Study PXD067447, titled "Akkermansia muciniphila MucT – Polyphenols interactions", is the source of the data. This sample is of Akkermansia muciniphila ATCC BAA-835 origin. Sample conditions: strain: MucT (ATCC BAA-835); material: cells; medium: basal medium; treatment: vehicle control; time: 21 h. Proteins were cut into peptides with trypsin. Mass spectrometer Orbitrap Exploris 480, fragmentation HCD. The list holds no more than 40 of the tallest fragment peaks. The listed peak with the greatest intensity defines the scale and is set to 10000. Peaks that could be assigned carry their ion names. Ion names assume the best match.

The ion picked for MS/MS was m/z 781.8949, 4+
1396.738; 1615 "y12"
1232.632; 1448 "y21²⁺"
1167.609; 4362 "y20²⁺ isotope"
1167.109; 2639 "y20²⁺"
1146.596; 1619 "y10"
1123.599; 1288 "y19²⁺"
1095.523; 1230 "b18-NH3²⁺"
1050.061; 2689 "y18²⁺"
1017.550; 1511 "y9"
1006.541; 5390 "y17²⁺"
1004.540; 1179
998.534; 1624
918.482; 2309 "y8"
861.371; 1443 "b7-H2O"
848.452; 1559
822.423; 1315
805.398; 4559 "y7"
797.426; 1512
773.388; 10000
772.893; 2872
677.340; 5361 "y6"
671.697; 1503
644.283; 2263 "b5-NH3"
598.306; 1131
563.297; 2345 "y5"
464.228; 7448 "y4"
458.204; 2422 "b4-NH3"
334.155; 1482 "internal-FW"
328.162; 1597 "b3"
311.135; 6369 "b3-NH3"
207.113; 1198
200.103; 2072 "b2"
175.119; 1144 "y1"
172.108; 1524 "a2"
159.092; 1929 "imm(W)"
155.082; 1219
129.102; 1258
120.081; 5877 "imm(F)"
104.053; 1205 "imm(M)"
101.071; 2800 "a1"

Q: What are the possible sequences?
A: QAQFWMSFSPNYLKHLEVLQNVGMTR
Probability: 0.99

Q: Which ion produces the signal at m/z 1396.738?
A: m/z 1396.738: y12, the last 12 residues (HLEVLQNVGMTR), charge 1+.

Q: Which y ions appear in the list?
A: y1, y4, y5, y6, y7, y8, y9, y10, y12, y17, y18, y19, y20 and y21.

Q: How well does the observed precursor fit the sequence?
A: Theory gives m/z 781.8928; the error is then +2.6 ppm.